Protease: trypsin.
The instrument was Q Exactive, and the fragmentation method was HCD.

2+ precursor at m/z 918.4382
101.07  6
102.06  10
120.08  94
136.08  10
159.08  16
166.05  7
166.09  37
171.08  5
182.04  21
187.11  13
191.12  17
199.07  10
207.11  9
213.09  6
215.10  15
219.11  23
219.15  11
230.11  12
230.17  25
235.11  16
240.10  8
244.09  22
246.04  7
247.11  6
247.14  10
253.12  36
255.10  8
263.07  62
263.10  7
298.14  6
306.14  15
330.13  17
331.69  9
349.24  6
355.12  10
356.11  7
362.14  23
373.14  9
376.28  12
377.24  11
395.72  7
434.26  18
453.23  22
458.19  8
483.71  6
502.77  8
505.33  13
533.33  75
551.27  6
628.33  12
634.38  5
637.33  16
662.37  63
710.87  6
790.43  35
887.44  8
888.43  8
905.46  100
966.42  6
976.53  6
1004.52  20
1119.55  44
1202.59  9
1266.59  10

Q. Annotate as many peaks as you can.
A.
b6	905.46
immonium F	120.08
b3	533.33
b4	662.37
DM[+15.9949] internal	263.07
b8	1119.55
y1	166.09
y2	253.12
b5	790.43
intact tag	230.17
FA internal	219.11
VDM[+15.9949] internal	362.14
QD internal	244.09
b7	1004.52
b2	434.26
DVD internal	330.13
FA-CO internal	191.12
y2-H2O	235.11
AS internal	159.08
DV internal	215.10
y3-H2O	306.14
a3	505.33
DV-CO internal	187.11
b1	377.24
VF-CO internal	219.15
immonium E	102.06
b9	1266.59
EQD-H2O internal	355.12
VF internal	247.14
b9-CH4SO	1202.59
EQD internal	373.14
b6-NH3	888.43
b6-H2O	887.44
QDVD internal	458.19
M[+15.9949]V internal	247.11
a1	349.24
immonium Q	101.07
a7	976.53
a4	634.38

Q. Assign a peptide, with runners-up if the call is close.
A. [+229.1629]-FGVEQDVDM[+15.9949]VFASF (confidence 0.99)

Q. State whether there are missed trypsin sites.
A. Count: 0.